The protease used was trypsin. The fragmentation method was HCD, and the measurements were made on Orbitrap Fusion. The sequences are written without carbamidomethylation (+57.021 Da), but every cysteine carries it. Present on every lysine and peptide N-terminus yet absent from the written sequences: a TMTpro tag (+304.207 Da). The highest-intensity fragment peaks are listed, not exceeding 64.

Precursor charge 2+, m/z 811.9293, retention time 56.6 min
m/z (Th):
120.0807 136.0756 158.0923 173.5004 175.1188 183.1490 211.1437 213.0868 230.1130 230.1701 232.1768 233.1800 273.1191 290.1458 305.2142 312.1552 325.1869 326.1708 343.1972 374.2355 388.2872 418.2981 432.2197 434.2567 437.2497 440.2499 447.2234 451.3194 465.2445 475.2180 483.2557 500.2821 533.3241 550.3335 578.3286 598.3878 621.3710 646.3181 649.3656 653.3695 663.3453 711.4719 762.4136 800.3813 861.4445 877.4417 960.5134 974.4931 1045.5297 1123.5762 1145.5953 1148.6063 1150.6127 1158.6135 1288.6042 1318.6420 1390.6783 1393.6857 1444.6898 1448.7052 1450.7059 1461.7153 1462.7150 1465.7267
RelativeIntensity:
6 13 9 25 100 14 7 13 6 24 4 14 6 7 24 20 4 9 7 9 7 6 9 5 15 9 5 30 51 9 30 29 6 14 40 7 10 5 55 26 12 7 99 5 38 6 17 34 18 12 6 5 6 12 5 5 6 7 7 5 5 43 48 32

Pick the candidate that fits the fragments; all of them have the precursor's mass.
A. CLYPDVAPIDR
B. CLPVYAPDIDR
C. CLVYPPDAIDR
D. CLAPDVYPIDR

D - CLAPDVYPIDR. Matched b and y ions by option: 8 for A, 6 for B, 6 for C and 15 for D.

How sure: 99%
Peaks accounted for: 175.1188 y1; 290.1458 y2; 500.2821 y4; 663.3453 y5; 762.4136 y6; 877.4417 y7; 974.4931 y8; 1045.5297 y9; 1158.6135 y10; 465.2445 b1; 578.3286 b2; 649.3656 b3; 861.4445 b5; 960.5134 b6; 1123.5762 b7; 158.0923 y1-NH3; 273.1191 y2-NH3; 483.2557 y4-NH3; 646.3181 y5-NH3; 437.2497 a1; 550.3335 a2; 621.3710 a3; 183.1490 int. PI-CO; 211.1437 int. PI; 213.0868 int. PD; 312.1552 int. PDV; 326.1708 int. PID; 475.2180 int. PDVY; 136.0756 Y immonium; 305.2142 whole tag